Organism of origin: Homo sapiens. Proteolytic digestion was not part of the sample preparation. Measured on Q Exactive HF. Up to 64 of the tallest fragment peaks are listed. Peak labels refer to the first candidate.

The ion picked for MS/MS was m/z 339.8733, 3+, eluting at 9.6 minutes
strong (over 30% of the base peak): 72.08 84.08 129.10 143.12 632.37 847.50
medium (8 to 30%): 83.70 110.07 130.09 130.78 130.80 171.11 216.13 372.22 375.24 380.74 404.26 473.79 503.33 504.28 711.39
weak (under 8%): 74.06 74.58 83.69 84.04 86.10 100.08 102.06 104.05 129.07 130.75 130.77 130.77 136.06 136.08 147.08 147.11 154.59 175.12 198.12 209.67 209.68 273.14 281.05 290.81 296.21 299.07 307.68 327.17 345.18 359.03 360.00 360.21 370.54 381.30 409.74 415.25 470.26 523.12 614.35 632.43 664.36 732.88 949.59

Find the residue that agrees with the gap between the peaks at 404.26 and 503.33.
A residue mass of 99.07, that of valine (V), matches the observed gap of 99.07.

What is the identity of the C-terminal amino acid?
K, that is, lysine.

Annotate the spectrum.
147.11 = y1+ +K, 74.06 = y1++, 404.26 = y3+ +TR, 503.33 = y4+ +V, 632.37 = y5+ +E, 380.74 = y6++ +K, 847.50 = y7+ +S, 473.79 = y8++ +V, 171.11 = b2+ +AV, 614.35 = b6+, 129.10 = y1-H2O+, 130.09 = y1-NH3+, 372.22 = y6-NH3++, 415.25 = y7-H2O++, 143.12 = a2+, 198.12 = internal SK-H2O, 216.13 = internal SK, 327.17 = internal SKE-H2O, 345.18 = internal SKE, 72.08 = immonium V, 84.04 = immonium E-H2O, 84.08 = immonium K-NH3, 102.06 = immonium E

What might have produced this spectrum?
{"AVSKEVTRK": "99%"}